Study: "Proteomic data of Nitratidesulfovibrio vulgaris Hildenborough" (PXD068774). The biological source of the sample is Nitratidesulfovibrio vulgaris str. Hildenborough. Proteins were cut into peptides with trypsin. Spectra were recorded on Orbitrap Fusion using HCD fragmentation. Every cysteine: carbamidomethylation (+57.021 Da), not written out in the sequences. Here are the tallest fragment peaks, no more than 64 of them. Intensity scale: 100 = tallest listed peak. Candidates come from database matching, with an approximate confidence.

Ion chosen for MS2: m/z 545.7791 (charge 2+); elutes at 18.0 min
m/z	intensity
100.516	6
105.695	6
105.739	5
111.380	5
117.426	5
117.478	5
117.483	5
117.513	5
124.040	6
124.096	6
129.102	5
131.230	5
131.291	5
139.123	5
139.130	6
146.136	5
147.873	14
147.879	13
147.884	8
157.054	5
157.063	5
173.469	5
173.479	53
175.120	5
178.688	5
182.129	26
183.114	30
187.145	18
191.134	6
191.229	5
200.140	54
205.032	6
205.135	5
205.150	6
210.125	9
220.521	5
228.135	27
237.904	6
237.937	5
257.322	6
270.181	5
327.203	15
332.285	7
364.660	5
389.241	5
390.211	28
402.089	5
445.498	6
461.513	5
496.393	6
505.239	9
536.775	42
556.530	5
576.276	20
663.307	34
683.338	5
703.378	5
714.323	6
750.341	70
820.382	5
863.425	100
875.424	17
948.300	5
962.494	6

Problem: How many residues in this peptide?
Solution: It contains 10 residues.

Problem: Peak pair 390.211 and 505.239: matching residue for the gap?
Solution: They sit 115.028 apart, and that matches aspartate (D) (residue mass 115.027).

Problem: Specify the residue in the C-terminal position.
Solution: Arginine, written R.

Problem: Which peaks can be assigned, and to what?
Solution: 175.120 [y1 +R], 390.211 [y3 +SQ], 505.239 [y4 +D], 576.276 [y5 +A], 663.307 [y6 +S], 750.341 [y7 +S], 863.425 [y8 +L], 962.494 [y9 +V], 228.135 [b2 +QV], 210.125 [b2-18], 683.338 [b7-18], 200.140 [a2], 536.775 [parent-18^2+]

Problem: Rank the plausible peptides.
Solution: QVLSSADSQR
P(correct): 0.99
Not ruled out: none found

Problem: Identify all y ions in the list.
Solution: y1, y3, y4, y5, y6, y7, y8 and y9.